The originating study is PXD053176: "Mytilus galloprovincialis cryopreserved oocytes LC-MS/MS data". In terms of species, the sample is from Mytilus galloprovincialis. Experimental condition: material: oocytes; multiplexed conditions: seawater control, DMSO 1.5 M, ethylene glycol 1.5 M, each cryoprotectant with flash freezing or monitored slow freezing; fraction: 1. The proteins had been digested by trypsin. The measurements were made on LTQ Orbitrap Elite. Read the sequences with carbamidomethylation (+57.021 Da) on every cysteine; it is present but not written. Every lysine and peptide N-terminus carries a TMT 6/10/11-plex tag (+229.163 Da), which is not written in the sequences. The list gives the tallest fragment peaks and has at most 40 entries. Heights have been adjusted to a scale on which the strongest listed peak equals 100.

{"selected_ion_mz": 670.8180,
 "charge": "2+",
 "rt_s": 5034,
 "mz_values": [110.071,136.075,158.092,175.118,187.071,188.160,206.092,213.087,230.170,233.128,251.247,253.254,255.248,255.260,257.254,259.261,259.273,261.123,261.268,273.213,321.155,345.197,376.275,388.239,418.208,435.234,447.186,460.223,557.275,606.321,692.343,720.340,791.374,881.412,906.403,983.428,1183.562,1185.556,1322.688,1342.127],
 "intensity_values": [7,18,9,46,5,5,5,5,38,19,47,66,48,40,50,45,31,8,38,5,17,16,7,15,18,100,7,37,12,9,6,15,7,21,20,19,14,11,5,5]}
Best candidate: DDPYADPYR
Match confidence: secure, 99%
Also possible: n/a
Mods: only the fixed ones
Monoisotopic mass: 1339.6247 Da
Mass error: -2.5 ppm
Species: Mytilus galloprovincialis
Order taken from the database: P7-Y8
Explained peaks: y3 435.23 | y1 175.12 | tag ion 230.17 | b2 460.22 | y7 881.41 | b6 906.40 | y3-NH3 418.21 | Imm-Y 136.08 | y2-NH3 321.16 | b1 345.20 | b4 720.34 | b3 557.28 | y1-NH3 158.09 | internal-DPYA 447.19 | b5 791.37 | a4 692.34